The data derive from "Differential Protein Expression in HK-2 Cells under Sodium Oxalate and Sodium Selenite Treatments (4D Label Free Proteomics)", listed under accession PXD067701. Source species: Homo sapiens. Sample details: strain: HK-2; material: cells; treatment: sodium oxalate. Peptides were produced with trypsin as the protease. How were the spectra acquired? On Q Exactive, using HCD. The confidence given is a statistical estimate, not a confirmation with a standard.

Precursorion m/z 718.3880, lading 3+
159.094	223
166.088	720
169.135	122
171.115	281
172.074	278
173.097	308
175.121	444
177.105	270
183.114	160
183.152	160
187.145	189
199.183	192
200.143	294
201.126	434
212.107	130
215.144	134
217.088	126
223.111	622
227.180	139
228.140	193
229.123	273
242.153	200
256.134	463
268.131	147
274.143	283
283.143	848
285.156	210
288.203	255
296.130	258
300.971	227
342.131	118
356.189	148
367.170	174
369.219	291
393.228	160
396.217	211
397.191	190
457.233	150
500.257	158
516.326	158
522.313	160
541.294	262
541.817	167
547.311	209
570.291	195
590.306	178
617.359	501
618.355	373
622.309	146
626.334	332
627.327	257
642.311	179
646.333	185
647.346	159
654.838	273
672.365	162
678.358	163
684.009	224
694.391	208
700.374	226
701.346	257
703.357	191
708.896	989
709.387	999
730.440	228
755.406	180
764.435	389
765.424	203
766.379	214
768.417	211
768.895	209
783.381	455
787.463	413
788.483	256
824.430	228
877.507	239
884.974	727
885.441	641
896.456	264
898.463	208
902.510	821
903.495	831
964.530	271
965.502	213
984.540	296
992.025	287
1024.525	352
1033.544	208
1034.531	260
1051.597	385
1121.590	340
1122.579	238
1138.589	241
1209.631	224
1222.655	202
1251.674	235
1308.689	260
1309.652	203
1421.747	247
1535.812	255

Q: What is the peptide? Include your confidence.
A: FQEHLQLQNLGINPANIGF [99%]

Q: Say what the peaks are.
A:
166.088	y1
223.111	y2
626.334	b10++
646.333	b11-NH3++
654.838	b11++
768.417	b13++
783.381	b6
885.441	y9-NH3
896.456	b7
1024.525	b8
1138.589	b9
1251.674	b10
1308.689	b11
1421.747	b12
1535.812	b13

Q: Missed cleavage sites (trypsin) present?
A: There are none.

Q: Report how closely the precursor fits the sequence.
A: The error is +16.5 ppm relative to the theoretical m/z of 718.3761.

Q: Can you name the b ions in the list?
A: b6, b7, b8, b9, b10, b11, b12 and b13.